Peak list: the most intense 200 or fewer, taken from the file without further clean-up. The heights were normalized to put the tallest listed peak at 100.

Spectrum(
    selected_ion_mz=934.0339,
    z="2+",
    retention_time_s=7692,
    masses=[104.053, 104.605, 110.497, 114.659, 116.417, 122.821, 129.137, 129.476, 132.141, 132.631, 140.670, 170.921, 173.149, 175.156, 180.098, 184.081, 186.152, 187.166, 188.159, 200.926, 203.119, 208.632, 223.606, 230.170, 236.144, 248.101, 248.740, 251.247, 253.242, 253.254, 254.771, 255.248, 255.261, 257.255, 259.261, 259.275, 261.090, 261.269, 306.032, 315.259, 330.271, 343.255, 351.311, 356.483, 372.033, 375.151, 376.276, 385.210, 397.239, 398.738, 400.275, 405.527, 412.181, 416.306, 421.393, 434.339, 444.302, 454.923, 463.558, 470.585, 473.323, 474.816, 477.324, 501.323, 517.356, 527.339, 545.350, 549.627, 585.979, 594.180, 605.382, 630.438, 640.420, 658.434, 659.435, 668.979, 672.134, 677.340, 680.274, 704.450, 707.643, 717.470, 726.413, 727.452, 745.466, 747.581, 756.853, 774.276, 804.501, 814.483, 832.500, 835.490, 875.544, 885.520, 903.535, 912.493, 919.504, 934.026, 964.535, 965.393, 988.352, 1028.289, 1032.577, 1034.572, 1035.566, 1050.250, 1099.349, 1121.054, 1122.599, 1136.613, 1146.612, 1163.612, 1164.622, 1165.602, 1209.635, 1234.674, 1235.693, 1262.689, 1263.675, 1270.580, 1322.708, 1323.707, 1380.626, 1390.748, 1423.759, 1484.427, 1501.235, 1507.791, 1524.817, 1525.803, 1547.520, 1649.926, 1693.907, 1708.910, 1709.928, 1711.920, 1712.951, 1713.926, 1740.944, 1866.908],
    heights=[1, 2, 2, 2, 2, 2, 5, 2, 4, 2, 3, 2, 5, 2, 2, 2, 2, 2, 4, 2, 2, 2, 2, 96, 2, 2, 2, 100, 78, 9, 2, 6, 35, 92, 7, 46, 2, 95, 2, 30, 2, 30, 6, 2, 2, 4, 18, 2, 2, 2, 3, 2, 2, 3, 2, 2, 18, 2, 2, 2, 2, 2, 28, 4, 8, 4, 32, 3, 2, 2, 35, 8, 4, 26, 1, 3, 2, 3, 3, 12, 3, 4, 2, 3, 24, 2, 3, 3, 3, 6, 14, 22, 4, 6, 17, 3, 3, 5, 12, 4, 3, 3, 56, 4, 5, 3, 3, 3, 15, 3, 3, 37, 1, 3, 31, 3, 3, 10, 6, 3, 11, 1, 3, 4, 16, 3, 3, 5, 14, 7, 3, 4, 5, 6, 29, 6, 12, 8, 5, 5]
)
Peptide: (tmt)-ITTLSSAEMVQTK(tmt) (near certain, 99%)
Mods: a TMT 6/10/11-plex tag on the N-terminus and a TMT 6/10/11-plex tag on K13
Formula: C75[13C]8H145N17[15N]2O26S
Calculated mass: 1866.0538 Da
Precursor mass error: -0.3 ppm
Intensity explained: 48%
Backbone bonds with an ion: 12 of 12
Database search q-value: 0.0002
Protein match: EF-hand domain-containing protein (MGAL_10B074860, A0A8B6GHU1)
Position in protein: 366-378
Residues whose order the peaks leave open: none
Labelled peaks: 230.170 -> whole tag | 1032.577 -> b8 | 1163.612 -> b9 | 605.382 -> y3 | 545.350 -> b3 | 1209.635 -> y9 | 343.255 -> b1 | 315.259 -> a1 | 477.324 -> y2 | 658.434 -> b4 | 745.466 -> b5 | 835.490 -> y5 | 444.302 -> b2 | 376.276 -> y1 | 903.535 -> b7 | 1423.759 -> y11 | 1122.599 -> y8 | 1524.817 -> y12 | 832.500 -> b6 | 704.450 -> y4 | 964.535 -> y6 | 1322.708 -> y10 | 1262.689 -> b10 | 517.356 -> a3 | 630.438 -> a4 | 885.520 -> b7-H2O | 814.483 -> b6-H2O | 1507.791 -> y12-NH3 | 1035.566 -> y7 | 129.137 -> tag reporter | 527.339 -> b3-H2O | 875.544 -> a7 | 1390.748 -> b11 | 375.151 -> internal SSAE | 717.470 -> a5 | 640.420 -> b4-H2O | 416.306 -> a2 | 804.501 -> a6 | 727.452 -> b5-H2O | 261.090 -> internal EM | 1323.707 -> y10 isotope | 1164.622 -> b9 isotope | 104.053 -> imm. M | 659.435 -> b4 isotope

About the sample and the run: The sample is from Mytilus galloprovincialis. Sample conditions: run type: fraction series; material: gills; mixed conditions: control, solvent control (acetone) and TDCPP 10 µg/L at 7 and 28 days; extract: high pH reversed-phase peptide fraction; fraction: fraction 6. Proteins were cut into peptides with trypsin. The experiment used LTQ Orbitrap Elite as its mass spectrometer.